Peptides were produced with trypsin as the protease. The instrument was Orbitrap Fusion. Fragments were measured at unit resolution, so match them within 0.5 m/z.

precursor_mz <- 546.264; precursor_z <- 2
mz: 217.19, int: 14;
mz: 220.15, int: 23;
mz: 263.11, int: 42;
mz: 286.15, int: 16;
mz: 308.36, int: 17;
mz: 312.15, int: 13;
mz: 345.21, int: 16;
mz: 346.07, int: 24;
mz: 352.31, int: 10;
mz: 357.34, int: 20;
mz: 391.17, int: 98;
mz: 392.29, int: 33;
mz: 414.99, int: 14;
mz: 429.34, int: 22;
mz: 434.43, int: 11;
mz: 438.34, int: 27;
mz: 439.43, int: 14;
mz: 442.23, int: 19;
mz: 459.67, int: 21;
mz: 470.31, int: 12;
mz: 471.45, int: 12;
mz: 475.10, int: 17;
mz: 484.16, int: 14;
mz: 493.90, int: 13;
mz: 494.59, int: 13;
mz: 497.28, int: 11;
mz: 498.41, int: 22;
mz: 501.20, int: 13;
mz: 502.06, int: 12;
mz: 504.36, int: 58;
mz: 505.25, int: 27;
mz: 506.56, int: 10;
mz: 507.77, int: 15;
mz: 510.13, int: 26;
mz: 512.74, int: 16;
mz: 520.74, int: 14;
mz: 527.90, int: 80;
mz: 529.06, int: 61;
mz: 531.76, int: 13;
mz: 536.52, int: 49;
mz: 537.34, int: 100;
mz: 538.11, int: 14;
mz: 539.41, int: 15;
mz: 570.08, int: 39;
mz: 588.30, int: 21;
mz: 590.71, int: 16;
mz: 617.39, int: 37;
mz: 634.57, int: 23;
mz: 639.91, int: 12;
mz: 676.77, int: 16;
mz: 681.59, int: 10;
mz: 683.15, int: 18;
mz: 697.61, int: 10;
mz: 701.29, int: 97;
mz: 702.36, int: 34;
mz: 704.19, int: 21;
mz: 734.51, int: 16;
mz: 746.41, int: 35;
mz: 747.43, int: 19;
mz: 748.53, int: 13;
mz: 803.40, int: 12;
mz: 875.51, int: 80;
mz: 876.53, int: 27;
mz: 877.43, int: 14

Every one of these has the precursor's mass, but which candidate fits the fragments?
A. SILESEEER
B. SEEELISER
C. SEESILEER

Answer: B, SEEELISER. Per candidate, the matched b and y ions number 0 for A, 11 for B and 5 for C.

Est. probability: 0.99
Identified fragments:
b2 217.19
y2-H2O 286.15
b3 346.07
y3 391.17
y3 iso1 392.29
y7^2 438.34
b4 475.10
y4 504.36
p-H2O^2 537.34
b5 588.30
y5 617.39
b6 701.29
b6 iso1 702.36
y6 746.41
y6 iso1 747.43
y7 875.51
y7 iso1 876.53